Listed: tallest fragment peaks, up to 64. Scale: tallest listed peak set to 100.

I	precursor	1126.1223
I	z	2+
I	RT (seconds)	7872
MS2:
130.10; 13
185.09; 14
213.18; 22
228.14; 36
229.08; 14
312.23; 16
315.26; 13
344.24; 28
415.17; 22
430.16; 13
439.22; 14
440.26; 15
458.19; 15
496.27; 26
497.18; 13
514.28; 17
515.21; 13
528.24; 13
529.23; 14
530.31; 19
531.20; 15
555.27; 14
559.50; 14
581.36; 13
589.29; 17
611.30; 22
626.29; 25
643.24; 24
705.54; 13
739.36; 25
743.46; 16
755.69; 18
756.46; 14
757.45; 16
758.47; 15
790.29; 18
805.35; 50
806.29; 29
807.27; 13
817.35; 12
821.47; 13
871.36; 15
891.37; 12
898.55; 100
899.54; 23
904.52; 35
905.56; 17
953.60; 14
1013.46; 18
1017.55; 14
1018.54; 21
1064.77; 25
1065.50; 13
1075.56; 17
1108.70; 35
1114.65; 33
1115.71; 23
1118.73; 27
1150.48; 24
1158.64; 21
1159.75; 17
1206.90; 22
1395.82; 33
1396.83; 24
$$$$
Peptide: LVMVANDLPALTDPLVSDVLR
Confidence: 99%
Modified residues: none | Monoisotopic mass: 2250.2294 Da | Matched intensity: 32% | Cleavages seen: 10 of 20 | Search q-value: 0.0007 | Observed mass: 2250.230 Da | Residues whose order the peaks leave open: L1-V2, V4-A5, N6-D7, A10-L11, P14-V16, S17-R21
Explained peaks: y8 at 898.55; y10 at 1114.65; y13 at 1395.82; b3 at 344.24; b5-H2O at 496.27; y13 M+1 at 1396.83; y8 M+1 at 899.54; y10 M+1 at 1115.71; b2 at 213.18; b6-NH3 at 611.30; y9 at 1013.46; b5 at 514.28; y5 at 589.29; b7 at 743.46; a2 at 185.09; b9 at 953.60

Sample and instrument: The enzyme used for digestion was trypsin. Mass spectrometer: Orbitrap Fusion. Fragmentation method: HCD. Fragment masses are of low resolution, good to about 0.5 m/z.